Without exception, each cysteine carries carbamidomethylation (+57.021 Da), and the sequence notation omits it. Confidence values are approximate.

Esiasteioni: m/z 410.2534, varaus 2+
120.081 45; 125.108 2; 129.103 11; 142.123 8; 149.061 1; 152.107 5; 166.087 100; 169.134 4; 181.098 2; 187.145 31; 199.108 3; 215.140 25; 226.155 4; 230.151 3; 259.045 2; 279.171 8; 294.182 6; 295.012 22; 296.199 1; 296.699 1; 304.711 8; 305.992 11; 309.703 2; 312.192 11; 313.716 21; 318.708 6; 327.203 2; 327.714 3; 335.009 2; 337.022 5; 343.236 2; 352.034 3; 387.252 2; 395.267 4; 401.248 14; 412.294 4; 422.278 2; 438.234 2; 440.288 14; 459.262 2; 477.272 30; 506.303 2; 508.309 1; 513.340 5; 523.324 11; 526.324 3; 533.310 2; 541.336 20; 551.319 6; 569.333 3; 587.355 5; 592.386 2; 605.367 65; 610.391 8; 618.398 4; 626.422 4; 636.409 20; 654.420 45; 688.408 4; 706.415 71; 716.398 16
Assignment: LTKPTLF (99%)
Molecular formula: C40H66N8O10 | Calculated monoisotopic mass: 818.4902 Da | Mass error: +2.5 ppm | Species: Homo sapiens | Observed mass: 818.492 Da | Stretches of unproven order: none
Peak annotations:
ion	m/z
imm. F	120.08
y1	166.09
internal PT-H2O	181.10
a2	187.15
internal PT	199.11
b2	215.14
internal KP	226.16
internal TK	230.15
y2	279.17
y5-H2O++	294.18
internal PTL	312.19
b6-H2O++	318.71
internal TKP	327.20
b6++	327.71
b3	343.24
p-H2O++	401.25
a4	412.29
b4-H2O	422.28
b4	440.29
y4-H2O	459.26
y4	477.27
a5	513.34
b5-H2O	523.32
b5	541.34
y5-H2O	587.36
y5	605.37
a6	626.42
b6-H2O	636.41
b6	654.42
y6-H2O	688.41
y6	706.42

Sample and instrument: Biological source: Homo sapiens. The method of fragmentation was HCD.